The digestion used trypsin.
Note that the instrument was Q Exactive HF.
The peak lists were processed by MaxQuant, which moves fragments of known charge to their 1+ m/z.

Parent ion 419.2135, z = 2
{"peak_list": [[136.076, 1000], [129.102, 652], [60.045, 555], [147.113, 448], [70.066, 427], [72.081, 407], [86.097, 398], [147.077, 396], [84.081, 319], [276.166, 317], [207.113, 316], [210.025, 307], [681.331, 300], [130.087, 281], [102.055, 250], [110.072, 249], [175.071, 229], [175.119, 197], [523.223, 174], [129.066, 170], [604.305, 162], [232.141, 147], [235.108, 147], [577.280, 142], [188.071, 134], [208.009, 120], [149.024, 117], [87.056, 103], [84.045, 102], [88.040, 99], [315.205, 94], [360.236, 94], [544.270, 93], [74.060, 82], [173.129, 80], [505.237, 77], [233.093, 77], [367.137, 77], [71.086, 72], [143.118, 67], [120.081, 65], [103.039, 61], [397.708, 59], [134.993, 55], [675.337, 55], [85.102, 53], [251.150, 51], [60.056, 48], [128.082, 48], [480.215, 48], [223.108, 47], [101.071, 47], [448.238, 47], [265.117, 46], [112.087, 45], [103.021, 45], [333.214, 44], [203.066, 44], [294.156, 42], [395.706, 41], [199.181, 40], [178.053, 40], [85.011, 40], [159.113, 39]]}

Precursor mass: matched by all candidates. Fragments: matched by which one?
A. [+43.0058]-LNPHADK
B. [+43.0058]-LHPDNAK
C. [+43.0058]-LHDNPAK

C, sequence [+43.0058]-LHDNPAK.

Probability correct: 90%
Assigned peaks:
70.066 imm P
84.081 imm K-NH3
86.097 imm L/I
87.056 imm N
88.040 imm D
110.072 imm H
129.102 a1
130.087 y1-NH3
147.113 y1
294.156 b2
315.205 y3
367.137 internal HDN
523.223 b4
544.270 y5
681.331 y6